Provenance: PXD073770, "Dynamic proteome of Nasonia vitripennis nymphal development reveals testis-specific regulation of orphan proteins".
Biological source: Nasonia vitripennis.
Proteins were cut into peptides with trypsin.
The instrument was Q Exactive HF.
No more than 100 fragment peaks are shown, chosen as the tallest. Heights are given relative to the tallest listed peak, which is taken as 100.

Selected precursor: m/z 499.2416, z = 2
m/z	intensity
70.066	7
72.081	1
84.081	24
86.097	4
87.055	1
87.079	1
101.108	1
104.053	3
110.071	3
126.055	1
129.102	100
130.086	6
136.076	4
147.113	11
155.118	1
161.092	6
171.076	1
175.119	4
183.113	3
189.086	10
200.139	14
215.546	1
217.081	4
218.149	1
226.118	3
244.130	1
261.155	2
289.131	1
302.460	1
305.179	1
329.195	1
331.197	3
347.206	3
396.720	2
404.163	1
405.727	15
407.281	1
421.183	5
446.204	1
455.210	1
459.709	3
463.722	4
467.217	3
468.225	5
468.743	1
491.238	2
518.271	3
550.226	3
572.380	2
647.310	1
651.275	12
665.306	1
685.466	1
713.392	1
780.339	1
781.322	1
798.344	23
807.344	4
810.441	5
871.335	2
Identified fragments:
84.081,Imm-K-NH3
87.055,Imm-N
101.108,Imm-K
129.102,y1-H2O
130.086,y1-NH3
147.113,y1
183.113,b2-NH3
200.139,b2
244.130,y2-NH3
261.155,y2
329.195,b3-H2O
347.206,b3
404.163,y3-NH3
421.183,y3
455.210,y7-NH3^2+
463.722,y7^2+
550.226,y4
651.275,y5
780.339,y6-H2O
781.322,y6-NH3
798.344,y6
Rank 1: AKFTEC[+57.0215]NK
Conf.: high, 99%
Modified residues: carbamidomethylation on C6
Molecular formula: C42H68N12O14S
Error: -1.2 ppm
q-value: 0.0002
Source protein: Serine/threonine-protein phosphatase 5 (100119577, A0A7M7J009)
Position in protein: 126-133
Order not fixed by the main ion series: none